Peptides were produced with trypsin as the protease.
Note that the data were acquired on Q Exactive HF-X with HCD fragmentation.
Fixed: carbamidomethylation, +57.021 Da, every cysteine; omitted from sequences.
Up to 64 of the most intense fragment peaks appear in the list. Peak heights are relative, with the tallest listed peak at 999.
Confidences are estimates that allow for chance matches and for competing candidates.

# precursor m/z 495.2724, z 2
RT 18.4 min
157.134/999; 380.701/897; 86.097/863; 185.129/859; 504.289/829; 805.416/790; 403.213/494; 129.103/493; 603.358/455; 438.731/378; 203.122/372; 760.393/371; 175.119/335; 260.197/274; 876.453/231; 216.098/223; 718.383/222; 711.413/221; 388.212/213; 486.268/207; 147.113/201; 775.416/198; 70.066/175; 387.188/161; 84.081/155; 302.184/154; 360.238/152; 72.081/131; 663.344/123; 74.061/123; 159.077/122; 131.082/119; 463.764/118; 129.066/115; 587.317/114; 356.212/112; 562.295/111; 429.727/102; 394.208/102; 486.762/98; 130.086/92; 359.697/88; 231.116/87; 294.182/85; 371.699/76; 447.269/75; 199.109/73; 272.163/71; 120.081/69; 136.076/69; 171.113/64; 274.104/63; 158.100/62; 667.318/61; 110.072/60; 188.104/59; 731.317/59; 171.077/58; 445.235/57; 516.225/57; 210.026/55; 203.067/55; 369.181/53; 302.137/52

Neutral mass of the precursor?
The value is 988.530 Da, the product of (m/z − 1.00728) and 2.

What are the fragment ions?
* 175.119 = y1 +R
* 360.238 = y3 +GK
* 447.269 = y4 +S
* 504.289 = y5 +G
* 603.358 = y6 +V
* 302.184 = y6++
* 718.383 = y7 +D
* 359.697 = y7++
* 805.416 = y8 +S
* 403.213 = y8++
* 876.453 = y9 +A
* 438.731 = y9++
* 185.129 = b2 +LA
* 272.163 = b3 +S
* 387.188 = b4 +D
* 394.208 = y8-H2O++
* 429.727 = y9-H2O++
* 369.181 = b4-H2O
* 157.134 = a2
* 486.268 = parent-H2O++
* 486.762 = parent-NH3++
* 131.082 = int. AS-CO
* 159.077 = int. AS
* 203.067 = int. SD
* 274.104 = int. ASD
* 302.137 = int. SDV
* 72.081 = immonium V
* 84.081 = immonium K-NH3
* 86.097 = immonium L/I

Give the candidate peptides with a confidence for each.
LASDVGSGKR
Chance of being right: 0.99

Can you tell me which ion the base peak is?
m/z 157.134 is identified as a2, representing the first 2 residues (LA), charge 1+, minus CO.

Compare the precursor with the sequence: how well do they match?
Against the calculated m/z of 495.2724, the error is +0.1 ppm.